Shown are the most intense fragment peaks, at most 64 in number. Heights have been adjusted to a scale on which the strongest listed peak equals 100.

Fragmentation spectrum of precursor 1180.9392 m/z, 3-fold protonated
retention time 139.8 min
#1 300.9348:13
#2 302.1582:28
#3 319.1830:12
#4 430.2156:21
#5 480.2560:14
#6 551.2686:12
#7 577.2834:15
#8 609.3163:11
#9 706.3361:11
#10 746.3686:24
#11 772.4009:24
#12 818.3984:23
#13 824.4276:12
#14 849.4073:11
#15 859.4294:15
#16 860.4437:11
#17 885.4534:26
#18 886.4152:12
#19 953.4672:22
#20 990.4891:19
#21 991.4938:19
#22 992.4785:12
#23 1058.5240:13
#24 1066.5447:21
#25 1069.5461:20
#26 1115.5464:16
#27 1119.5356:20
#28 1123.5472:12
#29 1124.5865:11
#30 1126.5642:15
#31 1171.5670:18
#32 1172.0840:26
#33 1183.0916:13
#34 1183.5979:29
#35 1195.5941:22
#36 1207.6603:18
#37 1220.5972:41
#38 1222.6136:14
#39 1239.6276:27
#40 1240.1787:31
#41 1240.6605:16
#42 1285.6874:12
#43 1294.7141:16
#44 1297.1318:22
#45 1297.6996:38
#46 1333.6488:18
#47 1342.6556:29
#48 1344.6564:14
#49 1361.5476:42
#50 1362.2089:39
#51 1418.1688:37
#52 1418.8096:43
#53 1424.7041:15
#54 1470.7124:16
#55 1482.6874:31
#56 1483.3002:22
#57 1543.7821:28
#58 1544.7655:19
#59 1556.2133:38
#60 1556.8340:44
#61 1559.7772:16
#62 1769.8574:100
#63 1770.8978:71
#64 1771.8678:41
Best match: MAVQFELEDLNLRPDPEPLLTEMIHEAAYR (0.99)
Mods: none; Monoisotopic mass: 3539.7429 Da; Precursor error: +14.9 ppm; Intensity explained: 40%; Bond coverage: 18 of 29; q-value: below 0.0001; From protein: Mitochondrial-processing peptidase subunit alpha (PMPCA, Q10713); Protein positions: 186-215; Order not fixed by the main ion series: M1-V3, L7-E8, N11-L12, P14-D15, P16-E17, P18-L19, H25-E26, A27-R30
Fragment matches: 302.1582 (b3), 430.2156 (b4), 480.2560 (y4), 551.2686 (y9-H2O++), 577.2834 (b5), 706.3361 (b6), 746.3686 (y6), 772.4009 (y13++), 859.4294 (y7), 885.4534 (y15++), 990.4891 (y8), 991.4938 (y17++), 1069.5461 (y18++), 1119.5356 (y9), 1183.0916 (y20++), 1183.5979 (y20++ M+1), 1220.5972 (y10), 1239.6276 (y21++), 1297.1318 (y22++), 1333.6488 (y11), 1543.7821 (y13), 1559.7772 (b13), 1769.8574 (y15), 1771.8678 (b15)

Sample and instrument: The specimen is from Homo sapiens. The sample: strain: HK-2; material: cells; treatment: sodium oxalate. Digestion protease: trypsin. Precursors were fragmented using HCD; instrument: Q Exactive.